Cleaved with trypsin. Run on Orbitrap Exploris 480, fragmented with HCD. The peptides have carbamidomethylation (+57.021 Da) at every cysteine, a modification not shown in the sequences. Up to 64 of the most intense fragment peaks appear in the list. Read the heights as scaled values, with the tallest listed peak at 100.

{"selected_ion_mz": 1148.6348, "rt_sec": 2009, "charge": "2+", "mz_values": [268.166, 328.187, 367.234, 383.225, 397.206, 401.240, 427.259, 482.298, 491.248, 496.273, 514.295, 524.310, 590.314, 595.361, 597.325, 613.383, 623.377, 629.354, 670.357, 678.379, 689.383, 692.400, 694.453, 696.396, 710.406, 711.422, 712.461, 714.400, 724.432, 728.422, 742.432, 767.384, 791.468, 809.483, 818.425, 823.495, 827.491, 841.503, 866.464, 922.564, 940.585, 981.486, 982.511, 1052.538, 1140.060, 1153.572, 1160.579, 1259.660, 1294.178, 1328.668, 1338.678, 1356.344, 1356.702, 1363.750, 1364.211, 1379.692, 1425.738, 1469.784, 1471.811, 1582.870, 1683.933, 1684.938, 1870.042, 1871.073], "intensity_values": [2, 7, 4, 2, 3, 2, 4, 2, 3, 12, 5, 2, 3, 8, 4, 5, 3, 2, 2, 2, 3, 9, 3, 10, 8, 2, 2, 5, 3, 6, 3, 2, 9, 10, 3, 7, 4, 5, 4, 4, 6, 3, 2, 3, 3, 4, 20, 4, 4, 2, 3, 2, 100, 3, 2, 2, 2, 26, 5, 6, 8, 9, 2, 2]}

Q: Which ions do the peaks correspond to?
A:
y5+: 491.248
y6+: 590.314
y7+: 689.383
y8+: 818.425
y12+: 1160.579
y13+: 1259.660
y14+: 1356.702
y15+: 1469.784
y16+: 1582.870
y17+: 1683.933
y19+: 1870.042
b3+: 328.187
b4+: 427.259
b5+: 514.295
b7+: 714.400
b8+: 827.491
b9+: 940.585
y14-H2O+: 1338.678
b5-H2O+: 496.273
b7-H2O+: 696.396
b8-H2O+: 809.483
b9-H2O+: 922.564
int SVTL: 401.240
y17+ isotope: 1684.938

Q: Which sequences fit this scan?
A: VVEVSVTLLPVPSSAEVVDATGK
Certainty: 0.99
Also possible: nothing close

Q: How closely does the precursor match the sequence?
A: Calculated m/z 1148.6359 implies an error of -1.0 ppm.

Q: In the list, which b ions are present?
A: b3, b4, b5, b7, b8 and b9.

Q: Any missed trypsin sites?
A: It has none.